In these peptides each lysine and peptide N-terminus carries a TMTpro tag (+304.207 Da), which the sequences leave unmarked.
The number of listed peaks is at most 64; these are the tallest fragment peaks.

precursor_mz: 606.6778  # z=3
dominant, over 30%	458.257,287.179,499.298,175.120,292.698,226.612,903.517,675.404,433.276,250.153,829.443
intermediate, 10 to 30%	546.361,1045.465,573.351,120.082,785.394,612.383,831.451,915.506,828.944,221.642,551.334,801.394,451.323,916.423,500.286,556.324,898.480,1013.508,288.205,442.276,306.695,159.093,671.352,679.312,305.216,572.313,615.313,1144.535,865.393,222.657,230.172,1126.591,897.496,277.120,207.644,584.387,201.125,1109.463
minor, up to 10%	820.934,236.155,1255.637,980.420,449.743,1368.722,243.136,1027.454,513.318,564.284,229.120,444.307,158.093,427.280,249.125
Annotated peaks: 175.120: y1, 288.205: y2, 444.307: y3, 222.657: y3²⁺, 573.351: y4, 287.179: y4²⁺, 915.506: y7, 458.257: y7²⁺, 572.313: y9²⁺, 433.276: b1, 546.361: b2, 675.404: b3, 903.517: b5, 158.093: y1-NH3, 427.280: y3-NH3, 556.324: y4-NH3, 671.352: y5-NH3, 785.394: y6-NH3, 897.496: y7-H2O, 898.480: y7-NH3, 449.743: y7-NH3²⁺, 1013.508: y8-NH3, 1126.591: y9-NH3, 1255.637: y10-NH3, 1368.722: y11-NH3, 201.125: int(LD-CO), 229.120: int(LD), 243.136: int(LE), 305.216: cleaved tag
Putative IDs:
1) QLELDLNDERLR | 99%
Elemental formula: C71[13C]7H133N21[15N]2O26
Calculated mass: 1816.9968 Da
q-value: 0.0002
From protein: Unconventional myosin-Va (Myo5a, Q99104)
Location: 1066-1077
Precursor neutral mass: 1817.012 Da

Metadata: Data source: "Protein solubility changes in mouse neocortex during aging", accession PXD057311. The sample was obtained from Mus musculus. The study examines how protein solubility changes in mouse neocortex during aging, profiling the insoluble proteome (insolubilome) as a readout of proteostasis. Neocortex tissue fractions from mice of different ages were labelled with 18-plex TMT, pooled and fractionated, so every run contains all conditions. Experimental condition: run type: fraction series; material: neocortex; fraction: basic pH fraction 54. The digesting enzyme was trypsin. How were the spectra acquired? On Orbitrap Exploris 480, using HCD.